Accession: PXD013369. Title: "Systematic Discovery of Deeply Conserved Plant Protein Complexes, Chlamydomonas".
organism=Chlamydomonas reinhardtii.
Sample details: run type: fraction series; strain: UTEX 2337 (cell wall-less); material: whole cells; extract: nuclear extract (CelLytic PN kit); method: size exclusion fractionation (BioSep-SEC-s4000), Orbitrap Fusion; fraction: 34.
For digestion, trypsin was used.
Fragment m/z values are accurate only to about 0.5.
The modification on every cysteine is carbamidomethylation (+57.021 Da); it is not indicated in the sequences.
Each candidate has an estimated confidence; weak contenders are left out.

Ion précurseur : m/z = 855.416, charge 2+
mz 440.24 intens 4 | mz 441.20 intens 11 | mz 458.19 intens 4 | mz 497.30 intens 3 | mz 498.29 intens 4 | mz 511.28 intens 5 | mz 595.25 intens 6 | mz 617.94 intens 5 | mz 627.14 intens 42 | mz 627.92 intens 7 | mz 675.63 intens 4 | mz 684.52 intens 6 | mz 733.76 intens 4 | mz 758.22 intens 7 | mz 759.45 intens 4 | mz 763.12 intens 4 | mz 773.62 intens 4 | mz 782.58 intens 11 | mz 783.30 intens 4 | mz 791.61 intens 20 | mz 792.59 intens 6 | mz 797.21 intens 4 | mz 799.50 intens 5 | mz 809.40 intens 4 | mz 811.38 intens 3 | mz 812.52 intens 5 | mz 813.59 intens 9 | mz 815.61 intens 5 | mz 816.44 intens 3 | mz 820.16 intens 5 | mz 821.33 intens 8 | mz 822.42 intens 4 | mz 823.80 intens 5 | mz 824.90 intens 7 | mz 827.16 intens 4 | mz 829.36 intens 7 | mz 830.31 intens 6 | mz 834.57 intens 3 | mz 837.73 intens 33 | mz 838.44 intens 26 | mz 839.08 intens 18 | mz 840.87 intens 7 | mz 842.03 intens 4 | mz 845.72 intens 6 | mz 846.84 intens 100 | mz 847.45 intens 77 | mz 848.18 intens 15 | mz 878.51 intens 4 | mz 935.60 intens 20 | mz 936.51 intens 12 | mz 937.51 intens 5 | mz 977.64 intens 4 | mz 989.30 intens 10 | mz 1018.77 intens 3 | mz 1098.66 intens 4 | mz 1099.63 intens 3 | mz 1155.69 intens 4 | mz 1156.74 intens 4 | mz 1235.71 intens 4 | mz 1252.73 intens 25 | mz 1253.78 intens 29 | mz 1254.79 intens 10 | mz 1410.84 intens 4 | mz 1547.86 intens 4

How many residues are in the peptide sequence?
The peptide is 18 residues long.

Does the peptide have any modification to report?
Negative.

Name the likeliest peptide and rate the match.
QGSANPGYGGGGPVNLHK, probability 99%

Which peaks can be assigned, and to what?
b5-H2O at 440.24 | b5-NH3 at 441.20 | b5 at 458.19 | y4 at 511.28 | b7-NH3 at 595.25 | y13^2 at 627.14 | y16^2 at 763.12 | b17^2 or y17-H2O^2 at 782.58 | y17^2 at 791.61 | y8 at 821.33 | y8+i at 822.42 | precursor-H2O^2 at 846.84 | y9 at 878.51 | y10 at 935.60 | y10+i at 936.51 | y11 at 1098.66 | y11+i at 1099.63 | y12 at 1155.69 | y12+i at 1156.74 | y13-NH3 at 1235.71 | y13 at 1252.73

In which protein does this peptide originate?
MI domain-containing protein (CHLRE_17g696250v5, A0A2K3CNL9), residues 1078 to 1095.

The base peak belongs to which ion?
Assignment for m/z 846.84: precursor-H2O^2, i.e. the whole peptide after loss of water.

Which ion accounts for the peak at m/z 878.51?
It is y9 at m/z 878.51: the last 9 residues (GGGPVNLHK), charge 1+.

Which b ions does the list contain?
b5.